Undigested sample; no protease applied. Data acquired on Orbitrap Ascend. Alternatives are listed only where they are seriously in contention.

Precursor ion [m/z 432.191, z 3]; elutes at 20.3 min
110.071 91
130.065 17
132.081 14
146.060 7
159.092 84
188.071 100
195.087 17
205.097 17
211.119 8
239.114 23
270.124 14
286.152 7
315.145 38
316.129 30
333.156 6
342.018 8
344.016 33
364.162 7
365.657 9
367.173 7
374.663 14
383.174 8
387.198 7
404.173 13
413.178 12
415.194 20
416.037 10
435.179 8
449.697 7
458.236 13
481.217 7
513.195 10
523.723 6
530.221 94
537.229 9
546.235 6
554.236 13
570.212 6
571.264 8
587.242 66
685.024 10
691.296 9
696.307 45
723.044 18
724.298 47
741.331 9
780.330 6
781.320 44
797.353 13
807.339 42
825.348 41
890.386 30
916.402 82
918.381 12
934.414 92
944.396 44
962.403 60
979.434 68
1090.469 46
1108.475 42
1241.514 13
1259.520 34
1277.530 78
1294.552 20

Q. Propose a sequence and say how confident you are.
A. REEDGHTHQW
Probability correct: 0.99

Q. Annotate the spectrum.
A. 110.071: Imm-H, 159.092: Imm-W, 195.087: int GH, 205.097: y1, 211.119: int HT-CO, 239.114: int HT, 286.152: b2, 315.145: y2-H2O, 316.129: y2-NH3, 333.156: y2, 367.173: int THQ, 374.663: y6-NH3²⁺, 383.174: y6²⁺, 387.198: a3, 404.173: b7-H2O²⁺, 413.178: b7²⁺, 415.194: b3, 513.195: b4-NH3, 530.221: b4, 554.236: y4-NH3, 570.212: b5-NH3, 571.264: y4, 587.242: b5, 691.296: y5-NH3, 696.307: a6, 724.298: b6, 797.353: a7, 807.339: b7-H2O, 825.348: b7, 934.414: a8, 944.396: b8-H2O, 962.403: b8, 1090.469: b9, 1294.552: prec

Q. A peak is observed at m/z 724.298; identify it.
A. That's b6 at m/z 724.298, in other words the first 6 residues (REEDGH), charge 1+.

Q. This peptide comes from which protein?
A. YEATS domain-containing protein 4 (YEATS4, O95619), residues 38 to 47.

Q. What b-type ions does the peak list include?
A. b2, b3, b4, b5, b6, b7, b8 and b9.